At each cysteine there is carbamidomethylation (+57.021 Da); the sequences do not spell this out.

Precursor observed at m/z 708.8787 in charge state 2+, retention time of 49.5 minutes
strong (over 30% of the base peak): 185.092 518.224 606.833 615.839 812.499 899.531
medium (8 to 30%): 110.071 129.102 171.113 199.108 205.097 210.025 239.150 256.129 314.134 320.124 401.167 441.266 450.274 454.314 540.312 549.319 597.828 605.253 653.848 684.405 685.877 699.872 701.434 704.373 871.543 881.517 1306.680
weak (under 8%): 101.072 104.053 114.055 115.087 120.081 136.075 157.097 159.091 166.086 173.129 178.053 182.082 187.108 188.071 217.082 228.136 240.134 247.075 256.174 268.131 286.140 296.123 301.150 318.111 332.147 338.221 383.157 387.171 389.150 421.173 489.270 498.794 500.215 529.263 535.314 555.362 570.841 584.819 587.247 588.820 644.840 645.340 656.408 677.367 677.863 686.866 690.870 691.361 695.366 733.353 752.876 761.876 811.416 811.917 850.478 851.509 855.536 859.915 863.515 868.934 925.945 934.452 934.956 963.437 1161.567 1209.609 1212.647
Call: VRVVTEKSPTDW 99%
Modified residues: none | Chemical formula: C63H101N17O20 | Calculated mass: 1415.7409 Da | Precursor error: +1.4 ppm | Bond coverage: 9 of 11 | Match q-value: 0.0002 | From protein: Drebrin-like protein (DBNL, Q9UJU6) | Location: 17-28 | Species: Homo sapiens | Precursor neutral mass: 1415.743 Da | Stretches of unproven order: V1-R2
Matched peaks: 205.10 is y1; 320.12 is y2; 421.17 is y3; 518.22 is y4; 605.25 is y5; 733.35 is y6; 963.44 is y8; 1161.57 is y10; 256.17 is b2; 454.31 is b4; 555.36 is b5; 684.41 is b6; 812.50 is b7; 899.53 is b8; 450.27 is b8++; 498.79 is b9++; 549.32 is b10++; 1212.65 is b11; 606.83 is b11++; 500.22 is y4-H2O; 587.25 is y5-H2O; 239.15 is b2-NH3; 338.22 is b3-NH3; 881.52 is b8-H2O; 441.27 is b8-H2O++; 540.31 is b10-H2O++; 597.83 is b11-H2O++; 656.41 is a6; 699.87 is parent-H2O++; 157.10 is internal SP-CO; 171.11 is internal PT-CO; 185.09 is internal SP; 199.11 is internal PT; 217.08 is internal TD; 268.13 is internal SPT-H2O; 286.14 is internal SPT; 296.12 is internal PTD-H2O; 314.13 is internal PTD; 401.17 is internal SPTD; 159.09 is imm W

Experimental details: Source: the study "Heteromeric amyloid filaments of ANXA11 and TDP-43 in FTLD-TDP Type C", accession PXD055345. The analysed material came from Homo sapiens. The sample: material: prefrontal cortex, sarkosyl-insoluble filament extract; clinical group: FTLD-TDP type C; extract: sarkosyl-insoluble, chymotrypsin digest; fraction: 3. The digest was prepared with chymotrypsin. Fragment spectra were generated by HCD and measured on Q Exactive Plus.